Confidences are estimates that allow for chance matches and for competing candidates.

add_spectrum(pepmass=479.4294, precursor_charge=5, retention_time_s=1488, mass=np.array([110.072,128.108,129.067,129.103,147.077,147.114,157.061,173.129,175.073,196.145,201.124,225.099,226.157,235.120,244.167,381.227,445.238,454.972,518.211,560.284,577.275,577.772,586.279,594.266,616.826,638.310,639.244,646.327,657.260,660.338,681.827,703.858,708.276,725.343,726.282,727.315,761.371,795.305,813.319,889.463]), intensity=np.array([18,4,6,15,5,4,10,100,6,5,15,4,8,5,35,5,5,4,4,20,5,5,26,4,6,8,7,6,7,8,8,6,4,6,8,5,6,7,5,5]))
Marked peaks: {"y1": 147.11, "y2": 244.17, "y3": 381.23, "y6": 761.37, "y7": 889.46, "y7++": 445.24, "y9++": 560.28, "y10++": 616.83, "y11++": 660.34, "y12++": 703.86, "y2-H2O": 226.16, "b6-H2O": 594.27, "a1": 129.10, "int. DQHH": 518.21, "immonium H": 110.07}
Potential peptides:
1. [Carbamyl]-LGSSHSNSSSSSLTEKDQHHPK, probability 0.90
Modifications: carbamylation on the N-terminus; Formula: C96H153N33O39; Monoisotopic mass: 2392.1003 Da; Mass error: +4.3 ppm; Bond coverage: 9 of 21; Protein: Protein FAM76B (FAM76B, Q5HYJ3); Residues: 149-170; Protein's organism: Homo sapiens; Measured neutral mass: 2392.111 Da; Residues whose order the peaks leave open: L1-S10, T14-E15, D17-H19

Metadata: Source species: Homo sapiens. Spectra were acquired by HCD fragmentation.